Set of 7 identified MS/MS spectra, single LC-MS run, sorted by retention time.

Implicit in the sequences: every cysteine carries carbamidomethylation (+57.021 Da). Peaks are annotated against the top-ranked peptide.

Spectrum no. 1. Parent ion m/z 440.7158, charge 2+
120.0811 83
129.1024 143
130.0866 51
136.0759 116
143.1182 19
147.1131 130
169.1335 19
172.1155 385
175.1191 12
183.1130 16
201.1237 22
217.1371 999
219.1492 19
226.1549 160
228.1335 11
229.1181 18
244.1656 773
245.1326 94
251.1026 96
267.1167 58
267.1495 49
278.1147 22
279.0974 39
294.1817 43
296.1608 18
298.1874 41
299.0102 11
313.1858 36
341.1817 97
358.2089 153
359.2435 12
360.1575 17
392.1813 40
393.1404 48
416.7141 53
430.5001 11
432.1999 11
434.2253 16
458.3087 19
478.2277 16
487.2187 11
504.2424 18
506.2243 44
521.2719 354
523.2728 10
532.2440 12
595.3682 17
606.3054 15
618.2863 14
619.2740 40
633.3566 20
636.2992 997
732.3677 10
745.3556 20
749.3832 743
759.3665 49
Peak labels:
129.1024  y1-H2O
130.0866  y1-NH3
136.0759  Imm-Y
147.1131  y1
201.1237  internal-LD-CO
217.1371  a2
226.1549  y2-H2O
229.1181  internal-LD
244.1656  y2
245.1326  b2
251.1026  internal-DY-CO
278.1147  internal-YN
279.0974  internal-DY
341.1817  y3-NH3
358.2089  y3
360.1575  b3
392.1813  internal-LDY
393.1404  internal-DYN
432.1999  precursor-NH3^2
504.2424  y4-NH3
506.2243  internal-LDYN
521.2719  y4
618.2863  y5-H2O
619.2740  y5-NH3
636.2992  y5
749.3832  y6
Top hit: MLDYNPK
Match probability: 99%

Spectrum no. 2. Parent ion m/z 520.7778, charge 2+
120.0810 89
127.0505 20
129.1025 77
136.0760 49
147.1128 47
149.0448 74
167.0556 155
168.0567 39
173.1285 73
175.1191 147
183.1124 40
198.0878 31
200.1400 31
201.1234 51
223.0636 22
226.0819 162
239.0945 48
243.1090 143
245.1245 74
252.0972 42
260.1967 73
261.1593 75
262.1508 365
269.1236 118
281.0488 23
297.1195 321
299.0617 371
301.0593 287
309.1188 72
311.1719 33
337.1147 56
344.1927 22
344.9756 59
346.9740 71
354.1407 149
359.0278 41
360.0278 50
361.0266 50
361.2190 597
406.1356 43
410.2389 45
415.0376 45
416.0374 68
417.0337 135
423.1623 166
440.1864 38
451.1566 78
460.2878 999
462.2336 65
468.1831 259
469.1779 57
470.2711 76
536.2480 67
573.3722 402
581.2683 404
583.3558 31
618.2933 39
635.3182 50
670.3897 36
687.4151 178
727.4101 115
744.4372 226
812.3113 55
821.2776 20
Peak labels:
175.1191  y1
198.0878  a2
226.0819  b2
243.1090  internal-NAG
245.1245  y2-NH3
262.1508  y2
269.1236  a3
297.1195  b3
337.1147  b4-NH3
344.1927  y3-NH3
354.1407  b4
361.2190  y3
440.1864  a5
451.1566  b5-NH3
460.2878  y4
468.1831  b5
573.3722  y5
581.2683  b6
670.3897  y6-NH3
687.4151  y6
727.4101  y7-NH3
744.4372  y7
Top hit: (-17.03)-QNAGNIVVSR
Match probability: 99%

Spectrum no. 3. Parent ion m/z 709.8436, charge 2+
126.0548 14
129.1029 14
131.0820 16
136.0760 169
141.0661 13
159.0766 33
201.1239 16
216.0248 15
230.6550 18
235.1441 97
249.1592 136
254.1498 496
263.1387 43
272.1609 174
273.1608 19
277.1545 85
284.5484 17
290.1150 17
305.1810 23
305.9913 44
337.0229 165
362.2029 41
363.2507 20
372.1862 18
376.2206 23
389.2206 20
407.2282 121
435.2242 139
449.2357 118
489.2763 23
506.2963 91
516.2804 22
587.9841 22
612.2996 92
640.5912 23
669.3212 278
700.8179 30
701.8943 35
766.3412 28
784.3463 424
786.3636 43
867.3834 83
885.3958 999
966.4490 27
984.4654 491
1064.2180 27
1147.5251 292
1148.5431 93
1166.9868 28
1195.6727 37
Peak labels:
129.1029  y1-H2O
131.0820  a2
136.0760  Imm-Y
141.0661  b2-H2O
159.0766  b2
201.1239  internal-VT
235.1441  internal-YV-CO
249.1592  internal-LY-CO
254.1498  b3-H2O
263.1387  internal-YV
272.1609  b3
277.1545  internal-LY
305.1810  y3
362.2029  y4
376.2206  internal-LYV
407.2282  a4
435.2242  b4
449.2357  y5
516.2804  b5-H2O
612.2996  y6
669.3212  y7
766.3412  y8-H2O
784.3463  y8
867.3834  y9-H2O
885.3958  y9
966.4490  y10-H2O
984.4654  y10
1147.5251  y11
Top hit: GTLYVTN(+0.98)GYSGGTK
Match probability: 99%

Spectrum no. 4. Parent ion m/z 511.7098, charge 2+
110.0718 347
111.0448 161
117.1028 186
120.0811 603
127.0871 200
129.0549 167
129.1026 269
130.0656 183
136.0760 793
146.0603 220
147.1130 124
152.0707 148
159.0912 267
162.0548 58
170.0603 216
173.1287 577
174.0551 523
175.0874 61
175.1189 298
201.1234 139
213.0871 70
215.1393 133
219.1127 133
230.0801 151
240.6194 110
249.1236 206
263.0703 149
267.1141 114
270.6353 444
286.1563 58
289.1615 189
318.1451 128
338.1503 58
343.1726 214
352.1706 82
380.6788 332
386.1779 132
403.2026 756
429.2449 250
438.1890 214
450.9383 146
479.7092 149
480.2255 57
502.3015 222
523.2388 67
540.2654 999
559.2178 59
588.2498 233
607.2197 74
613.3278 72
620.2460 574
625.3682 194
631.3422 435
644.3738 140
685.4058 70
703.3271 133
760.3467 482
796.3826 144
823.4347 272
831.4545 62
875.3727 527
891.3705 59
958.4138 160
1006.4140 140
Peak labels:
110.0718  Imm-H
136.0760  Imm-Y
175.1189  y1
263.0703  b2
270.6353  y4^2
289.1615  y2
352.1706  y5^2
380.6788  y6^2
386.1779  y3-NH3
403.2026  y3
438.1890  y7^2
479.7092  precursor-CH4SO^2
523.2388  y4-NH3
540.2654  y4
703.3271  y5
760.3467  y6
875.3727  y7
Top hit: M(+15.99)DGYHNNR
Match probability: 99%

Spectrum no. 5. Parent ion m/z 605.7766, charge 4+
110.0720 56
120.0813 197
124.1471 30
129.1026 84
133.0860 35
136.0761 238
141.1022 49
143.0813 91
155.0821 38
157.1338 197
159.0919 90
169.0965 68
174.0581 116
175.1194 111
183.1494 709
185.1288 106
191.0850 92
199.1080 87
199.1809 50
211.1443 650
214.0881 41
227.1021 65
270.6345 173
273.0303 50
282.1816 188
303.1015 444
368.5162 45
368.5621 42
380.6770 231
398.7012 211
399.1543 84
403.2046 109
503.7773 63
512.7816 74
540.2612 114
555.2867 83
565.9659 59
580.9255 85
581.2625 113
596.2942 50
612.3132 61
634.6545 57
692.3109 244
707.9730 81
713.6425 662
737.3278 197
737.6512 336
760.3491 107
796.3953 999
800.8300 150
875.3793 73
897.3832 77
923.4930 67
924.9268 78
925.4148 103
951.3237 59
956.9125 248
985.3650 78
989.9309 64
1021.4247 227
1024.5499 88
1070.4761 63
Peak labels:
110.0720  Imm-H
136.0761  Imm-Y
141.1022  internal-AP-CO
157.1338  internal-LA-CO
159.0919  Imm-W
169.0965  internal-AP
175.1194  y1
183.1494  a2
185.1288  internal-LA
199.1080  internal-PE-CO
211.1443  b2
227.1021  internal-PE
270.6345  y4^2
282.1816  b3
380.6770  y6^2
399.1543  internal-PEGD
403.2046  y3
540.2612  y4
580.9255  y13^3
581.2625  y13^3 isotope
713.6425  y17^3
737.3278  y18^3
760.3491  y6
875.3793  y7
956.9125  y15^2
1021.4247  y16^2
Top hit: PLAPEGDNRVWYM(+15.99)DGYHNNR
Match probability: 99%

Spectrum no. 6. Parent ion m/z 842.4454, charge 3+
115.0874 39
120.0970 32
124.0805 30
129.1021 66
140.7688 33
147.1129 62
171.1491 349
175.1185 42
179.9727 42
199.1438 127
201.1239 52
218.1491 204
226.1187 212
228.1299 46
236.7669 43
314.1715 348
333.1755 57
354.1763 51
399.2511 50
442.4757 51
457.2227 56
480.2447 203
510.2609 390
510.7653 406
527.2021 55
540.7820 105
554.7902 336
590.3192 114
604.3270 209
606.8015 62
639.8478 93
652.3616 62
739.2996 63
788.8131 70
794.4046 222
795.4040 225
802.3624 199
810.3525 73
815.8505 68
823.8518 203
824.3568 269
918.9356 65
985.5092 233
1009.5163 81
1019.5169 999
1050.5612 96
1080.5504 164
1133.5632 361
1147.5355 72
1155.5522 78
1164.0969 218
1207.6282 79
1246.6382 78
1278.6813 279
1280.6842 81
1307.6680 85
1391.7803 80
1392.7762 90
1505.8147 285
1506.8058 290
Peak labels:
129.1021  y1-H2O
147.1129  y1
201.1239  y2-NH3
218.1491  y2
510.2609  b8^2
510.7653  b8^2 isotope
540.7820  y10^2
590.3192  y6
1019.5169  b8
1080.5504  y10
1133.5632  b9
1246.6382  b10
1392.7762  y13
1506.8058  y14
Top hit: (+43.01)-RLMLEFVSNIAKTFEISDIGAK
Match probability: 90%

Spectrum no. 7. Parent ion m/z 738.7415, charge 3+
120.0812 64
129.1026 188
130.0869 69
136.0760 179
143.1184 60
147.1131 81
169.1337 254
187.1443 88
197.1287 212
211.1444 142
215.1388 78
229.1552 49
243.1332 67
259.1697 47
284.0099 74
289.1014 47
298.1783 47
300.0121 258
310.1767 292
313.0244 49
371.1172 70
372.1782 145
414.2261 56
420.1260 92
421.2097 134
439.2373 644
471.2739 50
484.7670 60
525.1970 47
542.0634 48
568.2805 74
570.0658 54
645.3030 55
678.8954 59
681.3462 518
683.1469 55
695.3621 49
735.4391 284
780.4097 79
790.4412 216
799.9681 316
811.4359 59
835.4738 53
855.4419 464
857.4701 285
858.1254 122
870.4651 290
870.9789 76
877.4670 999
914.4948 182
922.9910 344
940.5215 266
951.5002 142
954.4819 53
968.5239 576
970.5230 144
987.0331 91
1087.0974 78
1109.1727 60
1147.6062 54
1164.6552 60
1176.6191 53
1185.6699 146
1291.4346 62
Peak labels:
129.1026  y1-H2O
130.0869  y1-NH3
136.0760  Imm-Y
143.1184  a1
147.1131  y1
169.1337  internal-PV-CO
197.1287  internal-PV
211.1444  internal-PL
215.1388  internal-EL-CO
243.1332  internal-EL
310.1767  y2
372.1782  internal-LEE
421.2097  y3-H2O
439.2373  y7^2
678.8954  y11^2
681.3462  y5
735.4391  y12^2
780.4097  y6
799.9681  y13^2
857.4701  y14^2
877.4670  y7
914.4948  y15-NH3^2
922.9910  y15^2
987.0331  y16^2
Top hit: (+42.01)-KAKMDELRPLIPVLEEYK
Match probability: 85%

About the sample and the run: Biological source: Homo sapiens. Fragmentation method: HCD.